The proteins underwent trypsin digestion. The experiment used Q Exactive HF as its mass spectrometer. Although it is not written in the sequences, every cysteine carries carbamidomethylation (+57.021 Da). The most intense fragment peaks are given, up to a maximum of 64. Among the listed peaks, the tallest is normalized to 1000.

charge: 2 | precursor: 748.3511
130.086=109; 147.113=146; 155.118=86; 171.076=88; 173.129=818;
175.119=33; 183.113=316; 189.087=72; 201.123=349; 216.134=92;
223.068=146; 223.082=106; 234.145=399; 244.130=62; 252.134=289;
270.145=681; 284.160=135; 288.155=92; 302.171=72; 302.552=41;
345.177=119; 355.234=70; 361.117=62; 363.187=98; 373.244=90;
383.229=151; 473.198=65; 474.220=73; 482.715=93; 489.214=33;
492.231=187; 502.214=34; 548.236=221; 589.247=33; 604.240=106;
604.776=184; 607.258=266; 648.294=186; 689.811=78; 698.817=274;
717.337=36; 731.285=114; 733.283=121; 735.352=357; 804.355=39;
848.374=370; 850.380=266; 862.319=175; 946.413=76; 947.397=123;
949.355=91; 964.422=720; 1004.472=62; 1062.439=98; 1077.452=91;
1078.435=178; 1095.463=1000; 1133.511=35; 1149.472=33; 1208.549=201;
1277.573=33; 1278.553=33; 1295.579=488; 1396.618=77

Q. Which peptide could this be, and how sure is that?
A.
#1 VTSIMNDKDEESK, probability 99%

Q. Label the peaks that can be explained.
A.
y1 +K 147.113
y2 +S 234.145
y3 +E 363.187
y4 +E 492.231
y5 +D 607.258
y6 +K 735.352
y7 +D 850.380
y8 +N 964.422
y8²⁺ 482.715
y9 +M 1095.463
y9²⁺ 548.236
y10 +I 1208.549
y10²⁺ 604.776
y11 +S 1295.579
y11²⁺ 648.294
y12 +T 1396.618
y12²⁺ 698.817
b2 +VT 201.123
b3 +S 288.155
b9 1004.472
b10 +E 1133.511
y1-NH3 130.086
y2-H2O 216.134
y3-H2O 345.177
y4-H2O 474.220
y5-H2O 589.247
y6-H2O 717.337
y8-H2O 946.413
y8-NH3 947.397
y9-H2O 1077.452
y9-NH3 1078.435
y11-H2O 1277.573
y11-NH3 1278.553
y12-H2O²⁺ 689.811
b2-H2O 183.113
b3-H2O 270.145
b4-H2O 383.229
a2 173.129
internal-TS-H2O 171.076
internal-TS 189.087
internal-DK 244.130
internal-TSI-H2O 284.160
internal-TSI 302.171
internal-MND 361.117
internal-NDKD 473.198
internal-MNDK 489.214
internal-KDEE 502.214

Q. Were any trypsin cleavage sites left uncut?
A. missed=1; after K8.

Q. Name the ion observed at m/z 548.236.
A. m/z 548.236 is due to y9²⁺, that is, the last 9 residues (MNDKDEESK), charge 2+.